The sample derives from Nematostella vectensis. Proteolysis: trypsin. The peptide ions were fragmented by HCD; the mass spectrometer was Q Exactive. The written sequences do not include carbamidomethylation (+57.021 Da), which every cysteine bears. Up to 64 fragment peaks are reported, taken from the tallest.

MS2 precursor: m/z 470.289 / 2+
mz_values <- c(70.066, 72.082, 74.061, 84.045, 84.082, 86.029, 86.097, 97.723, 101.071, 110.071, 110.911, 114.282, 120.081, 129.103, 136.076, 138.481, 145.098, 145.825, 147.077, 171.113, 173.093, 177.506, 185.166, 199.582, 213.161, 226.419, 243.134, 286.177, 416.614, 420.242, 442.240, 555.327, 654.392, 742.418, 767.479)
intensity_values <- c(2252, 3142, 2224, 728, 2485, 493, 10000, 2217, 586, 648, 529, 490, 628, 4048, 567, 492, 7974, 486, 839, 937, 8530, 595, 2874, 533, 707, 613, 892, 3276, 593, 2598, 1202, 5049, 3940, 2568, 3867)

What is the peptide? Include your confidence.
{"TALVIGHTK": "99%"}

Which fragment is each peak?
72.082 [imm(V)] | 74.061 [a1] | 84.082 [imm(K-NH3)] | 86.097 [imm(L/I)] | 110.071 [imm(H)] | 129.103 [y1-H2O] | 145.098 [a2] | 171.113 [internal IG] | 173.093 [b2] | 185.166 [internal LV-CO] | 213.161 [internal LV] | 286.177 [b3] | 442.240 [y4] | 555.327 [y5] | 654.392 [y6] | 767.479 [y7]